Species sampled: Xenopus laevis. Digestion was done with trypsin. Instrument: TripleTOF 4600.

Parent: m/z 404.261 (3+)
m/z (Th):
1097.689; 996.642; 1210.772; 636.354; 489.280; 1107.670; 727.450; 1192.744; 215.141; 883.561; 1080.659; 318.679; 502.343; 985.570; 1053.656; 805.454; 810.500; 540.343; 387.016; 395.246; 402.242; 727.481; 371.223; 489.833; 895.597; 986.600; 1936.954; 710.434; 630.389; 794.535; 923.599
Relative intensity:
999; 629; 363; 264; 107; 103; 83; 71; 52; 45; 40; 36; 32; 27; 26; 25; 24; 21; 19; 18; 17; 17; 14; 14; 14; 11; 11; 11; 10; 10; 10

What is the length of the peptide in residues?
Peptide length = 10 residues.

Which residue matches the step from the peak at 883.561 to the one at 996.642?
The spacing of 113.081 matches leucine or isoleucine (L/I), whose residue mass is 113.084.

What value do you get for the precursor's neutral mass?
1209.761 Da, found by subtracting 1.00728 from the m/z and multiplying the difference by 3.

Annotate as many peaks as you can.
* 502.343 = y4
* 630.389 = y5 +Q
* 727.450 = y6 +P
* 883.561 = y7 +R
* 996.642 = y8 +I
* 1097.689 = y9 +T
* 215.141 = b2 +IT
* 810.500 = b7
* 710.434 = y6-17
* 1080.659 = y9-17
* 540.343 = y9-18^2+
* 1210.772 = prec

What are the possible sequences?
ITIRPQTILR
Chance of being right: 0.99

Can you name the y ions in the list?
y4, y5, y6, y7, y8 and y9.

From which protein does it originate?
Large ribosomal subunit protein bL21m (mrpl21.L, Q3KPT2), residues 181 to 190.

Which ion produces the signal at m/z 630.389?
m/z 630.389 represents y5, namely the last 5 residues (QTILR), charge 1+.

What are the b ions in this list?
b2 and b7.